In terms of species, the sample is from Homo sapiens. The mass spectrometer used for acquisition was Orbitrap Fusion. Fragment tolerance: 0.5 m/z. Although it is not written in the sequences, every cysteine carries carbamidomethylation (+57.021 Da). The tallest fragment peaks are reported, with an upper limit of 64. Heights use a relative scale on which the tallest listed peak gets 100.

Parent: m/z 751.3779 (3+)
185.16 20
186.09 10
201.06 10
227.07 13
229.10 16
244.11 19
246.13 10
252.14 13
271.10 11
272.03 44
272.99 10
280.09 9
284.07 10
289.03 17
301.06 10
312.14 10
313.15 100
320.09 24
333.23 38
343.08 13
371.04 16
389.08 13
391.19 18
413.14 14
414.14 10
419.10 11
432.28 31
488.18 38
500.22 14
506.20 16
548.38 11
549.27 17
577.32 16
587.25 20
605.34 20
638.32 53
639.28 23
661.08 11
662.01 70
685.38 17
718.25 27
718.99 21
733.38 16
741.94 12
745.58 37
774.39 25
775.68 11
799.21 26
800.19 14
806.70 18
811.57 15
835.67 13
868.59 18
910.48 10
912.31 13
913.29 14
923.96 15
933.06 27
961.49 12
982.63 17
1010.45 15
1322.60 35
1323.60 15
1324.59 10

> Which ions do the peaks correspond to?
185.16: y1 +R[+10.0083] | 313.15: y2 +Q | 638.32: y5 +PID | 774.39: y6 +K[+8.0142] | 910.48: y7 +K[+8.0142] | 549.27: y9^2+ +GE | 1322.60: y11 +PE | 662.01: y11^2+ | 718.25: y12^2+ +L | 811.57: y14^2+ +AD | 868.59: y15^2+ +N | 933.06: y16^2+ +E | 982.63: y17^2+ +V | 289.03: b2 +QC | 923.96: y16-18^2+ | 272.03: b2-17 | 912.31: b8-18 | 961.49: b17-18^2+ | 271.10: b2-18 or y4^2+ | 913.29: b8-17 or b16^2+ | 745.58: parent-18^3+ | 639.28: y5 M+1 | 1323.60: y11 M+1

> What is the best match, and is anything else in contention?
QCVENADLPEGEK[+8.0142]K[+8.0142]PIDQR[+10.0083] [very high, 99%]

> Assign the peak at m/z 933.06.
m/z 933.06 is assigned as y16^2+, that is, the last 16 residues (ENADLPEGEKKPIDQR), charge 2+.

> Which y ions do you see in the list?
y1, y2, y5, y6, y7, y9, y11, y12, y14, y15, y16 and y17.